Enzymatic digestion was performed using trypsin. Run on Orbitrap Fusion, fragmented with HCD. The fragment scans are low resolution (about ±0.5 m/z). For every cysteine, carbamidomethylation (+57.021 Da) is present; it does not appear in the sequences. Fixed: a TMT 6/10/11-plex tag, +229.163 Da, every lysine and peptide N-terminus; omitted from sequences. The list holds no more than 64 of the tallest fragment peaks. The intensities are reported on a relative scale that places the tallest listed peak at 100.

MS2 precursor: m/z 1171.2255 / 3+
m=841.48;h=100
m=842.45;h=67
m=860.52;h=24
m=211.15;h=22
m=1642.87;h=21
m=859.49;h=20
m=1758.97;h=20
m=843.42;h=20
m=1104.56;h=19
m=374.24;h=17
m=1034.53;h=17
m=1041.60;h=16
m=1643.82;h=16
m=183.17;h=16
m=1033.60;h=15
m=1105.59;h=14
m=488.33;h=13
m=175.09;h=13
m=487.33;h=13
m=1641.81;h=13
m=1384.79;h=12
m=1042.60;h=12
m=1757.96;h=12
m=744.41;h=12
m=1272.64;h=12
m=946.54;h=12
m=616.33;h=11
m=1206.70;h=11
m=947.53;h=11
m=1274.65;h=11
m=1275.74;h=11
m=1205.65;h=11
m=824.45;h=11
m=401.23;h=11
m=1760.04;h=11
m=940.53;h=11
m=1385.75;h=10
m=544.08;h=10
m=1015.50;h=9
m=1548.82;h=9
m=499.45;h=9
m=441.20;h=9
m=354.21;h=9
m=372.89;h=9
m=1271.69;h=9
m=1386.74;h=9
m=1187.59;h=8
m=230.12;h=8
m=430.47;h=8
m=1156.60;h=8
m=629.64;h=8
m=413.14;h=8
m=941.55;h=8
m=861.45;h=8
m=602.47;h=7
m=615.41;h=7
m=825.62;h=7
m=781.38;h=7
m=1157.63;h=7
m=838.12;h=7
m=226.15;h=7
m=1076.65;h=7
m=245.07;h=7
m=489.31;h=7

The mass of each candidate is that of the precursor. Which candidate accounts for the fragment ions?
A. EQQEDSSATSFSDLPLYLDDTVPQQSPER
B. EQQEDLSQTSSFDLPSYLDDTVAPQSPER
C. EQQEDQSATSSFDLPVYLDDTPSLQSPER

Candidate A. Matched b and y ions per candidate: 22 for A, 12 for B and 10 for C.

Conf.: 0.99
Fragment ions: y7 at 841.48; y7 isotope at 842.45; y14-H2O at 1642.87; b5 at 859.49; b8 at 1104.56; y9 at 1041.60; y14-H2O isotope at 1643.82; b7 at 1033.60; b8 isotope at 1105.59; y4 at 488.33; y1 at 175.09; b2 at 487.33; b13 at 1641.81; y9 isotope at 1042.60; y15 at 1757.96; y6 or b4 at 744.41; b6 at 946.54; y5 at 616.33; b10-H2O or y23-H2O++ at 1274.65; b9 at 1205.65; y7-NH3 at 824.45; y3 at 401.23; y8 at 940.53; b7-H2O at 1015.50; y6++ or b4++ at 372.89; y11 at 1271.69; b9-H2O at 1187.59; b5++ at 430.47; y10 at 1156.60; y8 isotope at 941.55; b3 at 615.41; y7-NH3 isotope at 825.62; y10 isotope at 1157.63; a8 at 1076.65